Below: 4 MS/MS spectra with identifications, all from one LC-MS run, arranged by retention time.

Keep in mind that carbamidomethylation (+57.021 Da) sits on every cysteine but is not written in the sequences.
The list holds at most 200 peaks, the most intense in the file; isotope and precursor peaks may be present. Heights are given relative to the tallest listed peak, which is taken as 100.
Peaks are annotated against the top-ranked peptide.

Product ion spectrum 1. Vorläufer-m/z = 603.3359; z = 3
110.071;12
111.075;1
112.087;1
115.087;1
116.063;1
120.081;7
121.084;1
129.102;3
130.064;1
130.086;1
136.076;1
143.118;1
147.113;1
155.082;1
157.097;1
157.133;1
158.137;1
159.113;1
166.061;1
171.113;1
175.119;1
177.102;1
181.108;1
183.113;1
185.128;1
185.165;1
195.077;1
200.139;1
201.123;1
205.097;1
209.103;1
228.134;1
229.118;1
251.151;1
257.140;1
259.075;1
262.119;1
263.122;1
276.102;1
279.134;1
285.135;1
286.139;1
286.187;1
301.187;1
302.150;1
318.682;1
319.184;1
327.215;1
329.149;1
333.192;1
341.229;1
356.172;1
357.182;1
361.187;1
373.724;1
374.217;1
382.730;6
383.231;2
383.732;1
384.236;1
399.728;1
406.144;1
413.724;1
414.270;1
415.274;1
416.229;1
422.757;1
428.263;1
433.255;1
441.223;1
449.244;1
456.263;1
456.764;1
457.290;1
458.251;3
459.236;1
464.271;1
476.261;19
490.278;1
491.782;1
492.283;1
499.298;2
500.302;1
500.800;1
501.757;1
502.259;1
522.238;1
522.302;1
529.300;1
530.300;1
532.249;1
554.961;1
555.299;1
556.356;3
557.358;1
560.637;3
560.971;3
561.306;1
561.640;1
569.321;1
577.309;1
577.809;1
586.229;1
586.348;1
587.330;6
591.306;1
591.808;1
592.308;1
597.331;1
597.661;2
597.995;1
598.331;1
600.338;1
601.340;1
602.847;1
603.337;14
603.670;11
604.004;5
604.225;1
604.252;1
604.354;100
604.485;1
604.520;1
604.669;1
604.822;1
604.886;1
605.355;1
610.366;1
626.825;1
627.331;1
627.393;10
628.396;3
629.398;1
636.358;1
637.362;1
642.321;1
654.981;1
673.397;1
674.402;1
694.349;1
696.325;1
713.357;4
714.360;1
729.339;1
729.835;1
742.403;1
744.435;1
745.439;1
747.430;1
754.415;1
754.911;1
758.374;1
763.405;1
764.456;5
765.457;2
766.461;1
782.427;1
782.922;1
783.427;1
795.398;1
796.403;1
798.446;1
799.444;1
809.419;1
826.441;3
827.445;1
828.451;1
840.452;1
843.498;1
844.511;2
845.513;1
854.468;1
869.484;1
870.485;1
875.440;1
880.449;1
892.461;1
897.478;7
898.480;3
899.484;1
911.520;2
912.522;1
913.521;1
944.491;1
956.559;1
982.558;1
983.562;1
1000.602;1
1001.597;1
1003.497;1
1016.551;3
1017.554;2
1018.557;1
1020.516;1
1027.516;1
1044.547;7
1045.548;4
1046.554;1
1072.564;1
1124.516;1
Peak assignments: imm H (110.071), imm H isotope (111.075), imm R-NH3 (112.087), imm F (120.081), imm F isotope (121.084), y1-H2O (129.102), y1-NH3 (130.086), int(AV-CO) (143.118), y1 (147.113), int(PG) (155.082), int(AL-CO) (157.133), int(AL-CO) isotope (158.137), int(AV) (171.113), int(HA-CO) (181.108), int(AL) (185.128), a2 (200.139), int(HA) (209.103), b2 (228.134), b4++ (257.140), int(FH) (285.135), int(FH) isotope (286.139), y3 (301.187), int(AVR) (327.215), int(AFH) (356.172), b6++ (357.182), y7-NH3++ (374.217), y7++ (382.730), y7++ isotope (383.231), y7++ 2nd isotope (383.732), y7++ 3rd isotope (384.236), b7++ (413.724), b8++ (449.244), y8++ (456.263), y8++ isotope (456.764), y4 (457.290), int(HAVR) (464.271), y9++ (491.782), y9++ isotope (492.283), y5 (556.356), y5 isotope (557.358), b10++ (591.306), b10++ isotope (591.808), b10++ 2nd isotope (592.308), p-H2O+++ (597.331), p-NH3+++ (597.661), p-NH3+++ isotope (597.995), p-NH3+++ 2nd isotope (598.331), p+++ (603.337), p+++ isotope (603.670), p+++ 2nd isotope (604.004), y6-NH3 (610.366), b11++ (626.825), b11++ isotope (627.331), y6 (627.393), y6 isotope (628.396), y6 2nd isotope (629.398), b5 (642.321), b6-NH3 (696.325), b6 (713.357), b6 isotope (714.360), y7-NH3 (747.430), b13++ (754.415), b13++ isotope (754.911), y7 (764.456), y7 isotope (765.457), y7 2nd isotope (766.461), y14-NH3++ (782.427), y14-NH3++ isotope (782.922), y14-NH3++ 2nd isotope (783.427), a7 (798.446), a7 isotope (799.444), b7-NH3 (809.419), b7 (826.441), b7 isotope (827.445), b7 2nd isotope (828.451), a8 (869.484), a8 isotope (870.485), b8-NH3 (880.449), b8 (897.478), b8 isotope (898.480), b8 2nd isotope (899.484), y8 (911.520), y8 isotope (912.522), y8 2nd isotope (913.521), y9 (982.558), y9 isotope (983.562), a9 (1016.551), a9 isotope (1017.554), a9 2nd isotope (1018.557), b9-NH3 (1027.516), b9 (1044.547), b9 isotope (1045.548), b9 2nd isotope (1046.554)
Potential peptides:
- NLREEALAFHAVRPGK [99%]
Looks chimeric with: GFGVVAQEIRK (2+, m/z 602.35): b2 (205.097), b3 (262.119), b4 (361.187), y5 (673.397), y6 (744.435)

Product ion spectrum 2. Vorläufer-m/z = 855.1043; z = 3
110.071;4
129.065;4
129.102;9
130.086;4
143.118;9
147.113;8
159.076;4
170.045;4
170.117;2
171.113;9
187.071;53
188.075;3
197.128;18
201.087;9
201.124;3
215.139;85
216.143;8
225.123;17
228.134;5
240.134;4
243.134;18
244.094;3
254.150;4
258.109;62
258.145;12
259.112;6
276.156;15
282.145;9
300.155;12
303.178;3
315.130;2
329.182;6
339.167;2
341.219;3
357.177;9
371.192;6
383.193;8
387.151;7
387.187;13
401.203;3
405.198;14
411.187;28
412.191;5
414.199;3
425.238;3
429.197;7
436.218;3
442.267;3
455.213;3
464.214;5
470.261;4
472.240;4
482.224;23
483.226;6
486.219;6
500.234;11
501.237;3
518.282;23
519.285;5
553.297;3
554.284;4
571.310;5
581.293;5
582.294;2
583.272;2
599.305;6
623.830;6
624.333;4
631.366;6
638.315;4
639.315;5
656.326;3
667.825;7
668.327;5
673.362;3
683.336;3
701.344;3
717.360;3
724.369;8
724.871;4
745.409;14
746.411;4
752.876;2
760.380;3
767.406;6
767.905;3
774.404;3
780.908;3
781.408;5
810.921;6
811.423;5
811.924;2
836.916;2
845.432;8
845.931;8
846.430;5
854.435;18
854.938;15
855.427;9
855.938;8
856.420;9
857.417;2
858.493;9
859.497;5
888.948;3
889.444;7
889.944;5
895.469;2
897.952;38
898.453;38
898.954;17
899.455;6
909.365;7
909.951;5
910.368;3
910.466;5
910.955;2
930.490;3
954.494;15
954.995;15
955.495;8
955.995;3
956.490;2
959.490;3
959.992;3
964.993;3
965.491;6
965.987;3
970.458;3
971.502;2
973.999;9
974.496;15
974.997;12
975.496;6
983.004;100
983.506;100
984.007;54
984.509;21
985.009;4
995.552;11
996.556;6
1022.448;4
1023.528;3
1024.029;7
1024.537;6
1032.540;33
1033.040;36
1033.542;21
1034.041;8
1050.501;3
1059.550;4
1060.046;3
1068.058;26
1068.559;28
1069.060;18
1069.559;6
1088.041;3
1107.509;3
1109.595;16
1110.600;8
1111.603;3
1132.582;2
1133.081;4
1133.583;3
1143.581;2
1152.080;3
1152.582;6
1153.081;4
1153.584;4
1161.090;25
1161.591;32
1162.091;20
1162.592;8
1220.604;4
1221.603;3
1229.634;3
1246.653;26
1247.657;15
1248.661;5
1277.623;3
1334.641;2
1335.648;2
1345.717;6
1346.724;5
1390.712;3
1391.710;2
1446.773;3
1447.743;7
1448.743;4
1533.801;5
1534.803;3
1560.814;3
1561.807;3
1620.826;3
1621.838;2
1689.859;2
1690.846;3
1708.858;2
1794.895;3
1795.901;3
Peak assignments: imm H (110.071), y1-H2O (129.102), y1-NH3 (130.086), int(IG-CO) (143.118), y1 (147.113), int(GE-CO) (159.076), int(IG) (171.113), int(GE) (187.071), int(GE) isotope (188.075), int(EA) (201.087), int(LS) (201.124), a2 (215.139), a2 isotope (216.143), b2-H2O (225.123), int(LN) (228.134), b2 (243.134), int(GEA) (258.109), y2-H2O (258.145), int(GEA) isotope (259.112), y2 (276.156), b3-H2O (282.145), b3 (300.155), int(LNI) (341.219), int(GEAV) (357.177), int(IGEA) (371.192), y3-H2O (387.187), a4 (401.203), y3 (405.198), b4-H2O (411.187), b4-H2O isotope (412.191), b4 (429.197), int(NILE) (470.261), a5 (472.240), b5-H2O (482.224), b5-H2O isotope (483.226), b5 (500.234), b5 isotope (501.237), y4 (518.282), y4 isotope (519.285), a6 (571.310), b6-H2O (581.293), b6-H2O isotope (582.294), b6 (599.305), y10++ (623.830), y10++ isotope (624.333), y5 (631.366), b7-H2O (638.315), b7 (656.326), y11++ (673.362), y6 (745.409), y6 isotope (746.411), y13++ (767.406), y13++ isotope (767.905), y14++ (810.921), y14++ isotope (811.423), y14++ 2nd isotope (811.924), y15-H2O++ (845.432), y15-H2O++ isotope (845.931), y15-H2O++ 2nd isotope (846.430), y7 (858.493), y7 isotope (859.497), y16-H2O++ (888.948), y16-NH3++ (889.444), y16-NH3++ isotope (889.944), y16++ (897.952), y16++ isotope (898.453), y16++ 2nd isotope (898.954), y16++ 3rd isotope (899.455), b18++ (909.951), y17++ (954.494), y17++ isotope (954.995), y17++ 2nd isotope (955.495), y17++ 3rd isotope (955.995), y18-H2O++ (973.999), y18-NH3++ (974.496), y18-NH3++ isotope (974.997), y18-NH3++ 2nd isotope (975.496), y18++ (983.004), y18++ isotope (983.506), y18++ 2nd isotope (984.007), y18++ 3rd isotope (984.509), y8 (995.552), y8 isotope (996.556), y19-NH3++ (1024.029), y19-NH3++ isotope (1024.537), y19++ (1032.540), y19++ isotope (1033.040), y19++ 2nd isotope (1033.542), y19++ 3rd isotope (1034.041), y20-NH3++ (1059.550), y20-NH3++ isotope (1060.046), y20++ (1068.058), y20++ isotope (1068.559), y20++ 2nd isotope (1069.060), y20++ 3rd isotope (1069.559), y9 (1109.595), y9 isotope (1110.600), y9 2nd isotope (1111.603), y21++ (1132.582), y21++ isotope (1133.081), y21++ 2nd isotope (1133.583), y22-H2O++ (1152.080), y22-NH3++ (1152.582), y22-NH3++ isotope (1153.081), y22-NH3++ 2nd isotope (1153.584), y22++ (1161.090), y22++ isotope (1161.591), y22++ 2nd isotope (1162.091), y22++ 3rd isotope (1162.592), y10-NH3 (1229.634), y10 (1246.653), y10 isotope (1247.657), y10 2nd isotope (1248.661), y11 (1345.717), y11 isotope (1346.724), y12 (1446.773), y13 (1533.801), y13 isotope (1534.803), y14 (1620.826), y14 isotope (1621.838), y15-H2O (1689.859), y15-NH3 (1690.846), y16 (1794.895), y16 isotope (1795.901)
Potential peptides:
- EIGEAVGLSSSSTVHNHLNILEEK [99%]

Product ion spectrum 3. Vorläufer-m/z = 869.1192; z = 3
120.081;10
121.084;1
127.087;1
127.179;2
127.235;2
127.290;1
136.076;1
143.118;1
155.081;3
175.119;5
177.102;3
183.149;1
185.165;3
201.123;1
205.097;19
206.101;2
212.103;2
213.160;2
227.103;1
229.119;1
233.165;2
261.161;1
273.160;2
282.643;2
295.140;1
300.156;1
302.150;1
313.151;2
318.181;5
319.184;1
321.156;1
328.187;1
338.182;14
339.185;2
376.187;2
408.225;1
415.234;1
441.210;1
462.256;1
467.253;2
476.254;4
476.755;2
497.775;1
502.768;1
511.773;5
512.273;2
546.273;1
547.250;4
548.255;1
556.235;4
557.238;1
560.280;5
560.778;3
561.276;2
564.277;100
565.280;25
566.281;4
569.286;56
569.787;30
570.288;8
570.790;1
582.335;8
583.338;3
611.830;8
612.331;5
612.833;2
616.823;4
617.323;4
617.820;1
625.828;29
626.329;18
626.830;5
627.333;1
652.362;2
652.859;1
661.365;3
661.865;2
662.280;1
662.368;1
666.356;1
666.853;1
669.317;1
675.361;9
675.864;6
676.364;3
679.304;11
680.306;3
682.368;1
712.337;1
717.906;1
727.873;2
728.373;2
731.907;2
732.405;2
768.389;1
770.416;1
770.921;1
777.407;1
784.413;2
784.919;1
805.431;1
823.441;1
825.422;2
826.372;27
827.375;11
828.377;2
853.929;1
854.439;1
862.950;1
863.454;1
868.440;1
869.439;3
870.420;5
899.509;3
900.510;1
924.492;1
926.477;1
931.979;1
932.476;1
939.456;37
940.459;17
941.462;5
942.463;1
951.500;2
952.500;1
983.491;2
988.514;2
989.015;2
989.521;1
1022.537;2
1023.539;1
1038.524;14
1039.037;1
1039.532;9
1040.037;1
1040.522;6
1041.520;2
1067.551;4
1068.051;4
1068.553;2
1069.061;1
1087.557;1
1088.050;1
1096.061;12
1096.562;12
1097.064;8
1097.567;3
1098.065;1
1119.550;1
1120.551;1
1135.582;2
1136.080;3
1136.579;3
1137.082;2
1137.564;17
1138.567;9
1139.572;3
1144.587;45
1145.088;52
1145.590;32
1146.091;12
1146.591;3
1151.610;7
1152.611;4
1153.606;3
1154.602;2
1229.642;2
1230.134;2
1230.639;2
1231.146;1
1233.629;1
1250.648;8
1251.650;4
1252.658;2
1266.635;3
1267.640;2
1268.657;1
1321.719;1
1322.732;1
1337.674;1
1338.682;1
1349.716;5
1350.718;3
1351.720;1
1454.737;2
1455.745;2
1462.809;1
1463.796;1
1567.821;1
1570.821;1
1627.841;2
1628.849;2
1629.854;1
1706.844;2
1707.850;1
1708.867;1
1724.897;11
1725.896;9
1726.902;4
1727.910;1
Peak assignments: imm F (120.081), imm F isotope (121.084), int(PG-CO) (127.087), imm Y (136.076), int(PG) (155.081), y1 (175.119), a2 (177.102), int(LV-CO) (185.165), int(DL-CO) (201.123), b2 (205.097), b2 isotope (206.101), int(PGG) (212.103), int(LV) (213.160), int(PE) (227.103), int(DL) (229.119), int(LF-CO) (233.165), int(LF) (261.161), y4++ (282.643), int(ADL) (300.156), int(PGGT) (313.151), b3 (318.181), b3 isotope (319.184), y2-NH3 (321.156), int(DLV) (328.187), y2 (338.182), y2 isotope (339.185), int(LFD) (376.187), b4 (415.234), int(PGSQA) (441.210), y4-NH3 (547.250), y4-NH3 isotope (548.255), int(PGSQAD) (556.235), int(PGSQAD) isotope (557.238), y4 (564.277), y4 isotope (565.280), y4 2nd isotope (566.281), int(PGGTLR) (582.335), int(PGGTLR) isotope (583.338), y5-NH3 (662.280), y5 (679.304), y5 isotope (680.306), b15++ (727.873), b15++ isotope (728.373), b16++ (784.413), b16++ isotope (784.919), y6 (826.372), y6 isotope (827.375), y6 2nd isotope (828.377), y15++ (853.929), b9 (899.509), b9 isotope (900.510), y16++ (931.979), y16++ isotope (932.476), y7 (939.456), y7 isotope (940.459), y7 2nd isotope (941.462), y7 3rd isotope (942.463), y17++ (988.514), y17++ isotope (989.015), y17++ 2nd isotope (989.521), y8 (1038.524), y8 isotope (1039.532), y19++ (1067.551), y19++ isotope (1068.051), y19++ 2nd isotope (1068.553), y19++ 3rd isotope (1069.061), y20-NH3++ (1087.557), y20-NH3++ isotope (1088.050), y20++ (1096.061), y20++ isotope (1096.562), y20++ 2nd isotope (1097.064), y20++ 3rd isotope (1097.567), y21-H2O++ (1135.582), y21-H2O++ isotope (1136.080), y21-H2O++ 2nd isotope (1136.579), y21-H2O++ 3rd isotope (1137.082), y21++ (1144.587), y21++ isotope (1145.088), y21++ 2nd isotope (1145.590), y21++ 3rd isotope (1146.091), y9 (1151.610), y9 isotope (1152.611), y9 2nd isotope (1153.606), y9 3rd isotope (1154.602), y23++ (1229.642), y23++ isotope (1230.134), y23++ 2nd isotope (1230.639), y23++ 3rd isotope (1231.146), y10 (1266.635), y10 isotope (1267.640), y11 (1337.674), y11 isotope (1338.682), b15 (1454.737), b15 isotope (1455.745), b16 (1567.821), y15 (1706.844), y15 isotope (1707.850), y15 2nd isotope (1708.867)
Potential peptides:
- FGLPGGTLRPGSQADLVLFDPEYR [99%]

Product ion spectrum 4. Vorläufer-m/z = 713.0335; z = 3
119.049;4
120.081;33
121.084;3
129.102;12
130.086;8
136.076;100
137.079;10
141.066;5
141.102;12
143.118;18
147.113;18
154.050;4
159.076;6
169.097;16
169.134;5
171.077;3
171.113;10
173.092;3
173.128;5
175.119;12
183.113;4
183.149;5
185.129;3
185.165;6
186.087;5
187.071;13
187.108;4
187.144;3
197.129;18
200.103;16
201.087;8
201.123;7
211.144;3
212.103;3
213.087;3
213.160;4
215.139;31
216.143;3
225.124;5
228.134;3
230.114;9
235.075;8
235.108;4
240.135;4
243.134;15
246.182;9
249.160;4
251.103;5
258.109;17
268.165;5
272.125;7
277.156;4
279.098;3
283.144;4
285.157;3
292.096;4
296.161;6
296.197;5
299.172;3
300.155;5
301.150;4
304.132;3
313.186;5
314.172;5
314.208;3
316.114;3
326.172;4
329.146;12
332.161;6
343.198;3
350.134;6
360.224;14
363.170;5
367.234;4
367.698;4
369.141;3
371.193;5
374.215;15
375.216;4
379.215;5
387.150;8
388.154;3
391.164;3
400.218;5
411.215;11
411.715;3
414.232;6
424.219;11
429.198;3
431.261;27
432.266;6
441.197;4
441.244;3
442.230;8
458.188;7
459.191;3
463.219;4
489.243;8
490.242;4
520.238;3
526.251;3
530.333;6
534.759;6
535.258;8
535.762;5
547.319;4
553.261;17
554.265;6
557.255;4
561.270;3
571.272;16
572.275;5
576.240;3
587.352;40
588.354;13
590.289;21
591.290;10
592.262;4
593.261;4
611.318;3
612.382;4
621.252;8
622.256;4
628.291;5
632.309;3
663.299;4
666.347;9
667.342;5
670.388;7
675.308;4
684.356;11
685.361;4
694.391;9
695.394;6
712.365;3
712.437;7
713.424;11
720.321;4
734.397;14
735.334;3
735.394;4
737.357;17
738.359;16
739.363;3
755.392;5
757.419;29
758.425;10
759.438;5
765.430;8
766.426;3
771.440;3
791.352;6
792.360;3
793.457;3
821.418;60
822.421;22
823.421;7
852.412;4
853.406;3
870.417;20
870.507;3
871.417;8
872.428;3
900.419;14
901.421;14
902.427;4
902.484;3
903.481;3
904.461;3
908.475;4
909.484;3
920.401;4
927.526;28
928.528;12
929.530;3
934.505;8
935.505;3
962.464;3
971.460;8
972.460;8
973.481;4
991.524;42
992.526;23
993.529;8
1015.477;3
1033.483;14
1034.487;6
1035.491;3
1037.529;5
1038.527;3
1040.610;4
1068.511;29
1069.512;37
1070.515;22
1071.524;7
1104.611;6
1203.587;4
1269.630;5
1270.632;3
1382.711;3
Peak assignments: y1-H2O (129.102), y1-NH3 (130.086), imm Y (136.076), imm Y isotope (137.079), int(LG-CO) (143.118), y1 (147.113), int(LG) (171.113), int(IS-CO) (173.128), int(IS-H2O) (183.113), int(LA) (185.129), int(AN) (186.087), int(AQ) (200.103), int(IS) (201.123), a2 (215.139), a2 isotope (216.143), b2-H2O (225.124), int(GVA) (228.134), int(SM(ox)) (235.075), b2 (243.134), y2 (246.182), int(YL-CO) (249.160), int(DY-CO) (251.103), int(YL) (277.156), int(DY) (279.098), int(VAN) (285.157), int(SM(ox)G) (292.096), b3-H2O (296.161), int(IAD) (300.155), int(M(ox)GV) (304.132), int(LAQ) (313.186), b3 (314.172), int(AQE) (329.146), y3-NH3 (343.198), int(ADY) (350.134), y3 (360.224), y7++ (367.698), int(QEI) (371.193), y8-CH4SO++ (379.215), int(SM(ox)GV) (391.164), y8++ (411.215), y8++ isotope (411.715), y4-NH3 (414.232), b4-H2O (424.219), int(EIAD) (429.198), y4 (431.261), y4 isotope (432.266), b4 (442.230), int(IADY) (463.219), y5 (530.333), b5-H2O (553.261), b5-H2O isotope (554.265), b5 (571.272), b5 isotope (572.275), y6 (587.352), y6 isotope (588.354), b6-H2O (666.347), y7-CH4SO (670.388), b6 (684.356), b6 isotope (685.361), b7 (755.392), y8-CH4SO (757.419), y8-CH4SO isotope (758.425), y8 (821.418), y8 isotope (822.421), y8 2nd isotope (823.421), b8-H2O (852.412), b8 (870.417), y9-CH4SO (870.507), b8 isotope (871.417), b8 2nd isotope (872.428), y10-CH4SO (927.526), y10-CH4SO isotope (928.528), y10-CH4SO 2nd isotope (929.530), y9 (934.505), y9 isotope (935.505), y10 (991.524), y10 isotope (992.526), y10 2nd isotope (993.529), b9-H2O (1015.477), b9 (1033.483), b9 isotope (1034.487), b9 2nd isotope (1035.491), y11-CH4SO (1040.610), y11 (1104.611), b11 (1203.587), y13 (1382.711)
Potential peptides:
- ELAQEIADYLGISM(ox)GVANVK [99%]
Looks chimeric with: ADAEAYLGSSVTQAVITVPAYFTDAQR (4+, m/z 711.86): y1 (175.119), b2 (187.071), b3 (258.109), y3 (374.215), b4 (387.150), b5 (458.188), y4 (489.243), y5 (590.289), b6 (621.252), y6 (737.357), b8 (791.352), y7 (900.419), y8 (971.460), y9 (1068.511)

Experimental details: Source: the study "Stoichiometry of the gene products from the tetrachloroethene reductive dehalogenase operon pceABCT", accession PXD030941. Sample origin: Dehalobacter restrictus. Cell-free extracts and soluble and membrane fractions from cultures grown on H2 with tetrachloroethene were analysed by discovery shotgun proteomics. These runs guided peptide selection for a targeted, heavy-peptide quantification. Proteolytic enzyme: trypsin. Instrument: Orbitrap Exploris 480, HCD.